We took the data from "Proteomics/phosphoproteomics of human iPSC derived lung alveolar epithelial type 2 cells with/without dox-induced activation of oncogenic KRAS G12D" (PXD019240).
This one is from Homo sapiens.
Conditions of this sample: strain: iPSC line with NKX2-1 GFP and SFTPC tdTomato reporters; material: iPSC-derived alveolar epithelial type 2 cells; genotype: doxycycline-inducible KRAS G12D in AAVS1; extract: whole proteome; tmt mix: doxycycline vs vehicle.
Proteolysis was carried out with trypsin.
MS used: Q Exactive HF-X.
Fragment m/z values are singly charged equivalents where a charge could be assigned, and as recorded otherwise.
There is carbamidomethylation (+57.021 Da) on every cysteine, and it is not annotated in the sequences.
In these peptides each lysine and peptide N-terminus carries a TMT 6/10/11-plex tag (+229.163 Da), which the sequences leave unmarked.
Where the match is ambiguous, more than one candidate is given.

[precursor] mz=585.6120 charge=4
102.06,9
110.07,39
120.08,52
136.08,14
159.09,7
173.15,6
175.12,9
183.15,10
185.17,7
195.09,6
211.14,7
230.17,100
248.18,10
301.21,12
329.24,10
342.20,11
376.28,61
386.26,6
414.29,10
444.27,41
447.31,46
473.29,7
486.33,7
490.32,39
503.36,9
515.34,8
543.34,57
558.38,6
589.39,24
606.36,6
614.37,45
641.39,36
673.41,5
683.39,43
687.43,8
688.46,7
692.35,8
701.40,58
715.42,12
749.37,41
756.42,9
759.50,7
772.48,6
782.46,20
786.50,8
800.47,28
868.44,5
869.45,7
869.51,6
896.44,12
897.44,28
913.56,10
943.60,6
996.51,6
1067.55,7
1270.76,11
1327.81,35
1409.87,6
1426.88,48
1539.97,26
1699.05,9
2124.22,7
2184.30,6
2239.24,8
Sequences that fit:
1. VDVASVIVTKLDGHAK | 99%
Mods: only the fixed ones; Chemical formula: C97[13C]12H186N23[15N]3O29; Theoretical neutral mass: 2338.4193 Da; Mass error: -0.2 ppm; Cleavages seen: 13 of 15; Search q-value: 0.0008; Protein match: Signal recognition particle subunit SRP54 (SRP54, P61011); Species: Homo sapiens; Order not shown by the fragments: T9-K10, G13-H14
Peak labels: {"y1": 376.28, "y2": 447.31, "y4": 641.39, "y5": 756.42, "y6": 869.51, "y8": 1327.81, "y9": 1426.88, "y10": 1539.97, "b1": 329.24, "b2": 444.27, "b3": 543.34, "b4": 614.37, "b5": 701.40, "b6": 800.47, "b7": 913.56, "b12": 1699.05, "b5-H2O": 683.39, "b6-H2O": 782.46, "a3": 515.34, "a5": 673.41, "a6": 772.48, "internal-GH": 195.09, "internal-VTK": 558.38, "internal-TKLD": 687.43, "immonium H": 110.07, "cleaved tag": 230.17}